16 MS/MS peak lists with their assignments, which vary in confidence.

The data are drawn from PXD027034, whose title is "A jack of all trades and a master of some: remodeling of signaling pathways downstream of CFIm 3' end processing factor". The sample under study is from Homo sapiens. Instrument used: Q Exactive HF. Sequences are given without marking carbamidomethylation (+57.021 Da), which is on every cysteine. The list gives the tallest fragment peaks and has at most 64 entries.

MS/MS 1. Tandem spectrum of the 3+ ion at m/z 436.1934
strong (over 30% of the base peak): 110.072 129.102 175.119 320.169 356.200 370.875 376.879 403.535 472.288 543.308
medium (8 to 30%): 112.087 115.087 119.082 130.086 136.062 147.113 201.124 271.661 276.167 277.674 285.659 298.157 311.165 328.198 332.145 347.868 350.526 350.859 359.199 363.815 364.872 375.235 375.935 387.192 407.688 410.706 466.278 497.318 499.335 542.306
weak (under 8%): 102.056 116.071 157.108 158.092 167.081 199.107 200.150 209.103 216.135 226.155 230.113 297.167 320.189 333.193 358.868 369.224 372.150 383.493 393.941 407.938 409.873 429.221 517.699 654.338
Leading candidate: S[Phospho]RSRTS[Phospho]PVTR [about even] or SRSRT[Phospho]S[Phospho]PVTR [less likely] or SRS[Phospho]RTS[Phospho]PVTR [less likely]
Same sequence; the site is what is uncertain.
Source protein: Serine/arginine repetitive matrix protein 2 (SRRM2, Q9UQ35)
Protein's organism: Homo sapiens
Peaks accounted for (first sequence):
- 175.119: y1
- 276.167: y2
- 375.235: y3
- 472.288: y4
- 157.108: y1-H2O
- 158.092: y1-NH3
- 285.659: b5-H3PO4^2
- 403.535: parent-H3PO4^3
- 112.087: Imm-R-NH3

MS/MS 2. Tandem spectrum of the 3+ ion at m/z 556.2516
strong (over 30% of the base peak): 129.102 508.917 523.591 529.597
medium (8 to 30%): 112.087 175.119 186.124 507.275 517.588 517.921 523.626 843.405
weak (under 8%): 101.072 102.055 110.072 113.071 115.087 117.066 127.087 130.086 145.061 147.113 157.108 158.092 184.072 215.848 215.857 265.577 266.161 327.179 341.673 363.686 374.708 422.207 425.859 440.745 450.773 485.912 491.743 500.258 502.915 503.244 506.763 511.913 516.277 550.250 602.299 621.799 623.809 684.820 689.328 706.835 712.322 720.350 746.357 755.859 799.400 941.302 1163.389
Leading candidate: RTS[Phospho]NERPGSGQGQGR [more likely than not] or RT[Phospho]SNERPGSGQGQGR [less likely]
Same sequence; the site is what is uncertain.
Source protein: Smad nuclear-interacting protein 1 (SNIP1, Q8TAD8)
Protein's organism: Homo sapiens
Peaks accounted for (first sequence):
- 175.119: y1
- 602.299: y6
- 689.328: y7
- 746.357: y8
- 843.405: y9
- 422.207: y9^2
- 500.258: y10^2
- 621.799: y12^2
- 157.108: y1-H2O
- 158.092: y1-NH3
- 491.743: y10-NH3^2
- 706.835: y14-H3PO4^2
- 327.179: b3-H3PO4
- 363.686: b6-H3PO4^2
- 523.591: parent-H3PO4^3
- 550.250: parent-H2O^3
- 101.072: Imm-Q
- 102.055: Imm-E
- 112.087: Imm-R-NH3

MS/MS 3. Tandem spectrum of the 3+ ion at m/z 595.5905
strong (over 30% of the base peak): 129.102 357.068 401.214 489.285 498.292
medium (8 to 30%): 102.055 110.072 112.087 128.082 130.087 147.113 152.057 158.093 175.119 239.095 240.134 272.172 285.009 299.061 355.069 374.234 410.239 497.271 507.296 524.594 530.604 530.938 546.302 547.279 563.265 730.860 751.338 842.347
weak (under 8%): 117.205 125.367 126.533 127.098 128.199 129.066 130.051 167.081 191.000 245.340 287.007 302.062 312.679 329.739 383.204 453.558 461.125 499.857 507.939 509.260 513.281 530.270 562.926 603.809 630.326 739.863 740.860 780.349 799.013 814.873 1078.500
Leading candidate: unassigned

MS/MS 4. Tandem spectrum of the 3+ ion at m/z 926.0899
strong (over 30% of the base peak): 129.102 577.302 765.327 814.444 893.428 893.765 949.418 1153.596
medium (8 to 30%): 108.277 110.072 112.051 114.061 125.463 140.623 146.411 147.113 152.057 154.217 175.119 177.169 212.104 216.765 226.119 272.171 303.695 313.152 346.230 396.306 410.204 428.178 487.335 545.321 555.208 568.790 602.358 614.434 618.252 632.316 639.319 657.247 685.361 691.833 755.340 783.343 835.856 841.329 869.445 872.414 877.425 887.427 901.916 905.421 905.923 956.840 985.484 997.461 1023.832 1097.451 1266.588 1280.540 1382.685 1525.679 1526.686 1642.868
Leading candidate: not identified

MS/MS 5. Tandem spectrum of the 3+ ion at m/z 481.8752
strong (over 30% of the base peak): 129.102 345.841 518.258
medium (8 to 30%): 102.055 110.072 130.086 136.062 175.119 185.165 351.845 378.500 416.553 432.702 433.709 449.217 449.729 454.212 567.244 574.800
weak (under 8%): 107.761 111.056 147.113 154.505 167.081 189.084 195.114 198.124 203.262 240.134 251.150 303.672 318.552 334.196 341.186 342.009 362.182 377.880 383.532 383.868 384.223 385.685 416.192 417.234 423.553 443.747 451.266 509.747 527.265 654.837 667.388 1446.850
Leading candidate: none found

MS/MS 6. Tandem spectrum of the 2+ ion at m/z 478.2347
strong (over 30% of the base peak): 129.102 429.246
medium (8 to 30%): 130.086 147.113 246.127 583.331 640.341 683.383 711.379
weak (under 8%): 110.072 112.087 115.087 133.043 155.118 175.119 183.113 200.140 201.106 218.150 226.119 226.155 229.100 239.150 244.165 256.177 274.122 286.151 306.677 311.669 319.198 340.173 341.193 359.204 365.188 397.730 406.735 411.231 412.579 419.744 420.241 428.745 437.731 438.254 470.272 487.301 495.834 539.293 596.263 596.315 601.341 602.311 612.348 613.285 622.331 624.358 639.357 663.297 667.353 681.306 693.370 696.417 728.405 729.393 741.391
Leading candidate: VRVDS[Phospho]TAK [highly likely] or VRVDST[Phospho]AK [less likely]
Same sequence; the site is what is uncertain.
Modified residues: phosphorylation on S5
Matched intensity: 57%
Backbone bonds with an ion: 5 of 7
Source protein: T-complex protein 1 subunit beta (CCT2, P78371)
Protein's organism: Homo sapiens
Peaks accounted for (first sequence):
- 147.113: y1
- 218.150: y2
- 319.198: y3
- 256.177: b2
- 470.272: b4
- 129.102: y1-H2O
- 130.086: y1-NH3
- 200.140: y2-H2O
- 602.311: y6-H3PO4
- 239.150: b2-NH3
- 539.293: b5-H3PO4
- 640.341: b6-H3PO4
- 711.379: b7-H3PO4
- 429.246: parent-H3PO4^2
- 112.087: Imm-R-NH3

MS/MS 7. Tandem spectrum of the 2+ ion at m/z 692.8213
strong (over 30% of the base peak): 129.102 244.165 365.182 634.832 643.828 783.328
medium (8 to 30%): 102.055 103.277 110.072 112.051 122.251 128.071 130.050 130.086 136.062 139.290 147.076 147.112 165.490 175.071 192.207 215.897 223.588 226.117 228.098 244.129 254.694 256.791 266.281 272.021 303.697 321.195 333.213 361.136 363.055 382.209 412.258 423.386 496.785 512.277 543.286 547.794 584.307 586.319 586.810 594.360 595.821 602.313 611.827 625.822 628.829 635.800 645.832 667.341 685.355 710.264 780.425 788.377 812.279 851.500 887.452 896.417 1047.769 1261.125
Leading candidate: SSADKIGEVSS[Phospho]PK [more likely than not] or SSADKIGEVS[Phospho]SPK [less likely]
Same sequence; the site is what is uncertain.
Source protein: Replication factor C subunit 1 (RFC1, P35251)
Protein's organism: Homo sapiens
Peaks accounted for (first sequence):
- 147.112: y1
- 244.165: y2
- 783.328: y7
- 896.417: y8
- 175.071: b2
- 361.136: b4
- 602.313: b6
- 788.377: b8
- 887.452: b9
- 129.102: y1-H2O
- 130.086: y1-NH3
- 685.355: y7-H3PO4
- 228.098: b3-H2O
- 584.307: b6-H2O
- 147.076: a2
- 643.828: parent-H3PO4^2
- 102.055: Imm-E

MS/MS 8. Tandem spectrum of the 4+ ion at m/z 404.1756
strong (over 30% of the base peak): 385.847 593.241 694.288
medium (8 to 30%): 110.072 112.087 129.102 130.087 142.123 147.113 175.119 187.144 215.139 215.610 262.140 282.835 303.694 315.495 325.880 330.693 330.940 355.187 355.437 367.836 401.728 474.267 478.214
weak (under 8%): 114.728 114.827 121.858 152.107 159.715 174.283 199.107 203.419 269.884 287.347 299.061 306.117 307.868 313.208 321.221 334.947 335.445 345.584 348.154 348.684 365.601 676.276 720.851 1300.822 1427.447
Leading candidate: unidentified

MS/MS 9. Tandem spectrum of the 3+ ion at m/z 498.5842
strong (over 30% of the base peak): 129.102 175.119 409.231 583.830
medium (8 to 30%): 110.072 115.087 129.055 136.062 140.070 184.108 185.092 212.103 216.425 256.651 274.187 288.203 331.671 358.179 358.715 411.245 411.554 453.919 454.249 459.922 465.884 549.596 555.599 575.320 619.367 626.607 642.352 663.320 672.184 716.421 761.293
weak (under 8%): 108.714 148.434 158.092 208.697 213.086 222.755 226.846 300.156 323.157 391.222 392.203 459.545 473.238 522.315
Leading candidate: QTPS[Phospho]RQPPLPHR [more likely than not] or QT[Phospho]PSRQPPLPHR [less likely]
Same sequence; the site is what is uncertain.
Source protein: KH domain-containing, RNA-binding, signal transduction-associated protein 1 (KHDRBS1, Q07666)
Protein's organism: Homo sapiens
Peaks accounted for (first sequence):
- 175.119: y1
- 409.231: y3
- 522.315: y4
- 619.367: y5
- 716.421: y6
- 358.715: y6^2
- 158.092: y1-NH3
- 391.222: y3-H2O
- 392.203: y3-NH3
- 583.830: y10-H3PO4^2
- 212.103: b2-H2O
- 213.086: b2-NH3
- 761.293: b6-NH3
- 110.072: Imm-H

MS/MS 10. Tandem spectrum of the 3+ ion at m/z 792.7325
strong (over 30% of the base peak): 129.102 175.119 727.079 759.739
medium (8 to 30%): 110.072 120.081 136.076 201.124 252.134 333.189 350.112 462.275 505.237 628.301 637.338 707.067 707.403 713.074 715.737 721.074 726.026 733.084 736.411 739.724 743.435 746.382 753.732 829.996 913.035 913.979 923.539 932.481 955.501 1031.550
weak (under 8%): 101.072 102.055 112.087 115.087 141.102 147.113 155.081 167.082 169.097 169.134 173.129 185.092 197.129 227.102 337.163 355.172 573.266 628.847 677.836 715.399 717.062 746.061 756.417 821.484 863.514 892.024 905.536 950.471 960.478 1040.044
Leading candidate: no peptide assigned

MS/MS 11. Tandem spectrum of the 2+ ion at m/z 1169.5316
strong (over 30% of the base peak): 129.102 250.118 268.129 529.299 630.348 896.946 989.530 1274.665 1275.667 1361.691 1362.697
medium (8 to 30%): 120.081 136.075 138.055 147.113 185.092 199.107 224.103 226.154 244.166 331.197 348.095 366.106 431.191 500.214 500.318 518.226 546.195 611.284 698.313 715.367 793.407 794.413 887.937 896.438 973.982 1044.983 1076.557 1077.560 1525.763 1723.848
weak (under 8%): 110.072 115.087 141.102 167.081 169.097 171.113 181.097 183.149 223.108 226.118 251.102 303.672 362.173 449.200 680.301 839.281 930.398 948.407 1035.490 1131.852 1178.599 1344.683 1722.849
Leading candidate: YSPTS[Phospho]PTYSPTSPVYTPTSPK [highly likely]
Modified residues: phosphorylation on S5
Matched intensity: 44%
Backbone bonds with an ion: 13 of 20
Source protein: DNA-directed RNA polymerase II subunit RPB1 (POLR2A, P24928)
Protein's organism: Homo sapiens
Peaks accounted for:
- 147.113: y1
- 244.166: y2
- 331.197: y3
- 529.299: y5
- 630.348: y6
- 793.407: y7
- 989.530: y9
- 1076.557: y10
- 1274.665: y12
- 1361.691: y13
- 1722.849: y16
- 251.102: b2
- 449.200: b4
- 129.102: y1-H2O
- 226.154: y2-H2O
- 1344.683: y13-NH3
- 896.438: y17-H3PO4^2
- 431.191: b4-H2O
- 518.226: b5-H3PO4
- 223.108: a2
- 348.095: int(PTS[Phospho]-H2O)
- 362.173: int(PTY)
- 366.106: int(PTS[Phospho])
- 136.075: Imm-Y
- 794.413: y7 M+1

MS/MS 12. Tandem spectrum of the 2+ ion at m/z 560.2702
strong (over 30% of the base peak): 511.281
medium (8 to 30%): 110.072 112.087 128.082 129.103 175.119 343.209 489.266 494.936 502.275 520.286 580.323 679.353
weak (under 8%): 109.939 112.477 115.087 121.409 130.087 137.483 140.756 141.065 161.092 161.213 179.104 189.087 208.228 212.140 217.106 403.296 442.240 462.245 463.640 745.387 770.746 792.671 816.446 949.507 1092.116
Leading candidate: unidentified

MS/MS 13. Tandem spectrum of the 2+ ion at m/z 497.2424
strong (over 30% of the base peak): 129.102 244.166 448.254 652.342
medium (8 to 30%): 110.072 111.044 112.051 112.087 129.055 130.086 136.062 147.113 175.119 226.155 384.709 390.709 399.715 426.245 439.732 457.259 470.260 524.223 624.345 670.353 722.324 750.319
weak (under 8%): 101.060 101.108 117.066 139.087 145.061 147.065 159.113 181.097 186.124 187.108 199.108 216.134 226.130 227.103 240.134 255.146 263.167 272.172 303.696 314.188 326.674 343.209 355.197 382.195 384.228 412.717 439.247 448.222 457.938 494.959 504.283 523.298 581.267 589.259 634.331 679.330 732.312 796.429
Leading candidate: VSRT[Phospho]PEPK [highly likely]
Modified residues: phosphorylation on T4
Matched intensity: 61%
Backbone bonds with an ion: 5 of 7
Source protein: Serine/arginine repetitive matrix protein 1 (SRRM1, Q8IYB3)
Protein's organism: Homo sapiens
Peaks accounted for:
- 147.113: y1
- 244.166: y2
- 470.260: y4
- 187.108: b2
- 343.209: b3
- 524.223: b4
- 750.319: b6
- 129.102: y1-H2O
- 130.086: y1-NH3
- 226.155: y2-H2O
- 355.197: y3-H2O
- 796.429: y7-H3PO4
- 426.245: b4-H3PO4
- 523.298: b5-H3PO4
- 652.342: b6-H3PO4
- 732.312: b6-H2O
- 326.674: b6-H3PO4^2
- 159.113: a2
- 722.324: a6
- 448.254: parent-H3PO4^2
- 199.108: int(PE-CO)
- 227.103: int(PE)
- 101.108: Imm-K
- 112.087: Imm-R-NH3

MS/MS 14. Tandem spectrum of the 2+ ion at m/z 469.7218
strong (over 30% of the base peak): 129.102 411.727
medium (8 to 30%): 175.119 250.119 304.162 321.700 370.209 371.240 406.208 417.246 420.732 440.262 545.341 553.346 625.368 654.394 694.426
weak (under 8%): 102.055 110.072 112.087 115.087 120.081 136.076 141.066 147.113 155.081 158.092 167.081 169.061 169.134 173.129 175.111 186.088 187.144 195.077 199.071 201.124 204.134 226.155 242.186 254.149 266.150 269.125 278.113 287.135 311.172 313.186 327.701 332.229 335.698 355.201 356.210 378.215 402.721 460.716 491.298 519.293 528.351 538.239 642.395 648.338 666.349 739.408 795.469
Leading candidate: TAEVS[Phospho]VPR [almost certain]
Modified residues: phosphorylation on S5
Matched intensity: 19%
Backbone bonds with an ion: 3 of 7
Peaks accounted for:
- 175.119: y1
- 371.240: y3
- 538.239: y4
- 158.092: y1-NH3
- 440.262: y4-H3PO4
- 739.408: y7-H3PO4
- 370.209: y7-H3PO4^2
- 155.081: b2-H2O
- 666.349: b7-H3PO4
- 420.732: parent-H3PO4^2
- 460.716: parent-H2O^2
- 102.055: Imm-E
- 112.087: Imm-R-NH3

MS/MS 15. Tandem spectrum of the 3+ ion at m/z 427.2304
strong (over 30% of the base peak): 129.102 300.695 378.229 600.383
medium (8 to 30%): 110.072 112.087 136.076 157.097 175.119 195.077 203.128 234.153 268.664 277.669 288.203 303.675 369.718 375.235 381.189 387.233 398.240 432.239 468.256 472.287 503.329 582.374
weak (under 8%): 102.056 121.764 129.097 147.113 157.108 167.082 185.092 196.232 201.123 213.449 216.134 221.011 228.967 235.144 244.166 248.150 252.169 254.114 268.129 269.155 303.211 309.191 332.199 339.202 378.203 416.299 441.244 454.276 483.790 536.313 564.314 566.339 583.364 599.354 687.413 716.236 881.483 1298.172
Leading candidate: SKLS[Phospho]PSPSLRK [almost certain]
Modified residues: phosphorylation on S4
Matched intensity: 35%
Backbone bonds with an ion: 7 of 10
Source protein: Zinc finger CCCH domain-containing protein 13 (ZC3H13, Q5T200)
Protein's organism: Homo sapiens
Peaks accounted for:
- 147.113: y1
- 303.211: y2
- 416.299: y3
- 503.329: y4
- 252.169: y4^2
- 600.383: y5
- 300.695: y5^2
- 687.413: y6
- 216.134: b2
- 129.102: y1-H2O
- 582.374: y5-H2O
- 483.790: y9-H3PO4^2
- 398.240: b4-H3PO4
- 248.150: b5-H3PO4^2
- 454.276: int(PSLR)
- 112.087: Imm-R-NH3

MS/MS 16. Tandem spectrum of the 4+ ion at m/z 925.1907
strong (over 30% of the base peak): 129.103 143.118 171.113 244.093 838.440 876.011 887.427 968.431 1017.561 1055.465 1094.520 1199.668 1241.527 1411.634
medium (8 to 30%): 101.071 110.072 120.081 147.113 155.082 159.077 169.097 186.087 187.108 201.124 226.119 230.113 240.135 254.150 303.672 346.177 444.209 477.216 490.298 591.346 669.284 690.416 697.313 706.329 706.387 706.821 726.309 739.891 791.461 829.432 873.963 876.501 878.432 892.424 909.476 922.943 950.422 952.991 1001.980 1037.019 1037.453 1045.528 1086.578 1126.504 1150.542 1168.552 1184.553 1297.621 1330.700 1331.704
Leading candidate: GISEDSHLESLQDVGQSAAPTFMIS[Phospho]PETVTGTGKK [almost certain]
Modified residues: phosphorylation on S25
Matched intensity: 77%
Backbone bonds with an ion: 17 of 34
Source protein: Microtubule-associated protein 4 (MAP4, P27816)
Protein's organism: Homo sapiens
Peaks accounted for:
- 147.113: y1
- 490.298: y5
- 591.346: y6
- 690.416: y7
- 791.461: y8
- 1017.561: y10
- 1184.553: y11
- 887.427: y16^2
- 922.943: y17^2
- 1001.980: y19^2
- 1094.520: y21^2
- 171.113: b2
- 726.309: b7
- 968.431: b9
- 1055.465: b10
- 1168.552: b11
- 1411.634: b13
- 129.103: y1-H2O
- 1086.578: y11-H3PO4
- 1199.668: y12-H3PO4
- 1330.700: y13-H3PO4
- 838.440: y16-H3PO4^2
- 873.963: y17-H3PO4^2
- 909.476: y18-H3PO4^2
- 952.991: y19-H3PO4^2
- 1045.528: y21-H3PO4^2
- 240.135: b3-H2O
- 950.422: b9-H2O
- 1037.453: b10-H2O
- 1150.542: b11-H2O
- 697.313: b13-H2O^2
- 143.118: a2
- 159.077: int(SA)
- 169.097: int(AP)
- 186.087: int(GQ)
- 201.124: int(IS)
- 230.113: int(SAA)
- 244.093: int(QD)
- 346.177: int(PTF)
- 444.209: int(SLQD)
- 477.216: int(PTFM)
- 101.071: Imm-Q
- 110.072: Imm-H
- 120.081: Imm-F
- 1331.704: y13-H3PO4 M+1